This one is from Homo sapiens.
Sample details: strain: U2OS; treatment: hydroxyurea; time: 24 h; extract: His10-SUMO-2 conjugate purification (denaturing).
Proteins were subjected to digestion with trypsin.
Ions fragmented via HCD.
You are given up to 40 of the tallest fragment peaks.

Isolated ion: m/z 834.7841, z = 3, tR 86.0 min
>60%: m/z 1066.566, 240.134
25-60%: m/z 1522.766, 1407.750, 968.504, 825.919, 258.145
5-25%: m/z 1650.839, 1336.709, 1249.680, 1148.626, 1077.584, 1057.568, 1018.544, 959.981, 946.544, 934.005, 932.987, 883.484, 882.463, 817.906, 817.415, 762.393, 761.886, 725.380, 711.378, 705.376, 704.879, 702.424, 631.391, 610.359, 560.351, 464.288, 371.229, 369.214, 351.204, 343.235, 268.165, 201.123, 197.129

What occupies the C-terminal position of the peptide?
K (lysine).

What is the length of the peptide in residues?
Residues: 25.

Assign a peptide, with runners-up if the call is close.
GTVLPVATIQN(deam)ASTAMLMAASVARK - 0.98

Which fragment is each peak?
internal PV 197.13; internal TV 201.12; b3-H2O+ 240.13; b3+ 258.15; internal PVA 268.17; a4+ 343.24; internal PVAT 369.21; b4+ 371.23; y5+ 560.35; internal PVATIQ 610.36; y6+ 631.39; y7+ 702.42; y15++ 761.89; y15++ 13C 762.39; y16-NH3++ 817.42; y16++ 825.92; y17++ 882.46; y18++ 932.99; y9+ 946.54; y19-NH3++ 959.98; y19++ 968.50; y21-H2O++ 1057.57; y21++ 1066.57; y10+ 1077.58; y11+ 1148.63; y12+ 1249.68; y13+ 1336.71; y14+ 1407.75; y15+ 1522.77; y16+ 1650.84